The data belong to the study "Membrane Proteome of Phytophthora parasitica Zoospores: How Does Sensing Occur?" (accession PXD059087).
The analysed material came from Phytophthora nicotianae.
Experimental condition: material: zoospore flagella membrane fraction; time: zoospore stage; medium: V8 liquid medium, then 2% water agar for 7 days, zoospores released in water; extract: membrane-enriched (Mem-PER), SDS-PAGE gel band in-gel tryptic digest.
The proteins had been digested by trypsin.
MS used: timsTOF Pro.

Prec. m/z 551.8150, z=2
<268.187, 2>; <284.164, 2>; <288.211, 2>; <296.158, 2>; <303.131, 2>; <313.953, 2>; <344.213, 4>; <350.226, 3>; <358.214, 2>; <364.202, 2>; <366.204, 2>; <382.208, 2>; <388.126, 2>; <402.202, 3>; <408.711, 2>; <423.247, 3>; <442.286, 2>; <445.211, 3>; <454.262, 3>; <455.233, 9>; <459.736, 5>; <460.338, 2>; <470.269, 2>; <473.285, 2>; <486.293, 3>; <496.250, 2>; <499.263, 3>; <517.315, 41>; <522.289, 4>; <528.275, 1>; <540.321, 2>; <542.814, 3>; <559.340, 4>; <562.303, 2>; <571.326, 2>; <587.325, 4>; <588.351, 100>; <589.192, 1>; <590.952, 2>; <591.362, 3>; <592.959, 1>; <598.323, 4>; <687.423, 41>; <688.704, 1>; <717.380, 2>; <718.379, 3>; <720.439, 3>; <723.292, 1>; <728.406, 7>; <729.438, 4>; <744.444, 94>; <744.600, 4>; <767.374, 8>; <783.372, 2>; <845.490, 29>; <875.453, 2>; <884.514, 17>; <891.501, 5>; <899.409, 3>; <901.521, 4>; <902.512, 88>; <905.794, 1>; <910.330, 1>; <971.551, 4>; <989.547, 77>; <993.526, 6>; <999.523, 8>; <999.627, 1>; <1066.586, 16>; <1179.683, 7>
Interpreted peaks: 303.131 internal SGTG | 344.213 y7^2 | 423.247 y9^2 | 442.286 y4-H2O | 517.315 y5 | 542.814 prec-H2O^2 | 571.326 y6-NH3 | 588.351 y6 | 687.423 y7 | 744.444 y8 | 845.490 y9 | 884.514 y10-H2O | 902.512 y10 | 989.547 y11
Proposed sequence: LSGTGVAGATIR
Confidence: very strong
Other possibilities: none close
Modifications: none; Elemental formula: C46H83N15O16; Theoretical neutral mass: 1101.6142 Da; Precursor mass error: +1.1 ppm; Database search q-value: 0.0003; Neutral mass: 1101.615 Da; Residues whose order the peaks leave open: G8-R12